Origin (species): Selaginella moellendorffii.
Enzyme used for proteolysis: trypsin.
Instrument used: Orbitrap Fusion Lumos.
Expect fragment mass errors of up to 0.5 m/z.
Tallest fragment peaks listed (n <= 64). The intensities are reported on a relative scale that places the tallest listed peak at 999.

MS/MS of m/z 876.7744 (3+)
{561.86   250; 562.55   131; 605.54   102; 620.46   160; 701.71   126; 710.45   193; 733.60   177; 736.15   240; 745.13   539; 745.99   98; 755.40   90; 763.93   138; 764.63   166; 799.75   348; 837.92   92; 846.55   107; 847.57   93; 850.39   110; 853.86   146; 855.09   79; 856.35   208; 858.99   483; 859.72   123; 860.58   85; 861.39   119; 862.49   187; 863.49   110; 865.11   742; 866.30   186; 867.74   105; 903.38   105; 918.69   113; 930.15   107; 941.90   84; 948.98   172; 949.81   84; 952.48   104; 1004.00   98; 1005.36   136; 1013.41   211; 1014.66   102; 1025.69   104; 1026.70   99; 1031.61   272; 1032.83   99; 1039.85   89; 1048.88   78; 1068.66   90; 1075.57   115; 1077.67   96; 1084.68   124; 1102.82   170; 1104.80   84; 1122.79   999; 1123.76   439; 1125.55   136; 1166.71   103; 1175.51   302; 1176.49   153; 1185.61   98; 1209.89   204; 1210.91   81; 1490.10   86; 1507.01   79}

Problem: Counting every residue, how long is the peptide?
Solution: 23 residues long.

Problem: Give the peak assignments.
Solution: 620.46 is y6, 733.60 is y7 +L, 862.49 is y8 +E, 1025.69 is y9 +Y, 1122.79 is y10 +P, 1209.89 is y11 +S, 605.54 is y11++, 763.93 is y14++ +TDT, 799.75 is y15++ +A, 856.35 is y16++ +L, 1013.41 is y18++ +QW, 1077.67 is y19++ +E, 918.69 is b7, 1031.61 is b8 +L, 1102.82 is b9 +A, 710.45 is b12++ +TDT, 1507.01 is b13 +S, 1005.36 is b17++, 1048.88 is b18++ +S, 1104.80 is y10-H2O, 701.71 is b12-H2O++, 745.13 is b13-H2O++, 1039.85 is b18-H2O++, 1175.51 is b21-H2O++, 863.49 is y8 iso1, 1123.76 is y10 iso1, 1210.91 is y11 iso1

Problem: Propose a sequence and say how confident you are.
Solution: LFTIEQWLATDTSPYELSATVDK
Assignment confidence: 0.99

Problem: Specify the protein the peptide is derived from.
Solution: PLAT domain-containing protein (SELMODRAFT_17235, D8RBL8), residues 108 to 130.